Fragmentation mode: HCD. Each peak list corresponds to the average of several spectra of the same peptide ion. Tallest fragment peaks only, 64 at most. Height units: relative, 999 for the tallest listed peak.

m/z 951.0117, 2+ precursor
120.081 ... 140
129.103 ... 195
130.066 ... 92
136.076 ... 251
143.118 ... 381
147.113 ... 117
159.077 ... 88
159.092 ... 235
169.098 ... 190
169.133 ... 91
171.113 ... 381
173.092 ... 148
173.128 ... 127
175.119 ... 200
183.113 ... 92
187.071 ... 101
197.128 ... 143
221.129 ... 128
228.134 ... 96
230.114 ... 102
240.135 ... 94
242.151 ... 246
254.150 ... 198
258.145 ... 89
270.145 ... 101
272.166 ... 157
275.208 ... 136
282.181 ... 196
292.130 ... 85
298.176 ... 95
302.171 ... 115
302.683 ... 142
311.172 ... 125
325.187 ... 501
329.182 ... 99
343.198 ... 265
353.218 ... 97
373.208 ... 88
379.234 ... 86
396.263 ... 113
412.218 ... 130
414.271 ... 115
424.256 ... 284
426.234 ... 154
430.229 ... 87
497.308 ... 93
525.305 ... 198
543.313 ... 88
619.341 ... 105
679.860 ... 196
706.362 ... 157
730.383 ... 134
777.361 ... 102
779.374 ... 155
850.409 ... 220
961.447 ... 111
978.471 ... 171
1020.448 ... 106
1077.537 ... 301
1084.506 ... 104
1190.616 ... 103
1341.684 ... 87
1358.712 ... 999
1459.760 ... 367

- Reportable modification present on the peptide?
  Yes. On the peptide: carbamidomethylation on C13.

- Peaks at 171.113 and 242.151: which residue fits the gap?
  With a residue mass of 71.037, alanine (A) matches the gap of 71.038.

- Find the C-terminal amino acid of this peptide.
  K, lysine.

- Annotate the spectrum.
  129.10 is y(1)-18, 143.12 is a(2), 147.11 is y(1), 169.10 is internal-PA, 171.11 is b(2), 173.09 is internal-AT, 228.13 is internal-VQ, 230.11 is internal-TQ, 242.15 is b(3), 254.15 is internal-ATV-18, 270.15 is internal-TPA, 272.17 is internal-ATV, 275.21 is y(2), 282.18 is internal-PAI, 298.18 is internal-VTP, 302.17 is internal-TVT, 325.19 is b(4)-18, 343.20 is b(4), 373.21 is y(3)-17, 424.26 is b(5)-18, 525.31 is b(6)-18, 543.31 is b(6), 619.34 is y(5), 679.86 is y(12)^2, 730.38 is y(13)^2, 779.37 is y(6), 850.41 is y(7), 961.45 is y(8)-17, 978.47 is y(8), 1077.54 is y(9), 1190.62 is y(10), 1341.68 is y(12)-17, 1358.71 is y(12), 1459.76 is y(13)

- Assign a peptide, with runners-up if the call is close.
  GIATVTPAIVQAC(+57.02)TQDKK
Certainty: near certain

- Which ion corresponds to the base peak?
  You are looking at y(12) at m/z 1358.712, which corresponds to the last 12 residues (PAIVQACTQDKK), charge 1+.

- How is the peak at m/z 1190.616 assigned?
  Identity of m/z 1190.616: y(10) - the last 10 residues (IVQACTQDKK), charge 1+.

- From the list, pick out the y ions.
  y1, y2, y5, y6, y7, y8, y9, y10, y12 and y13.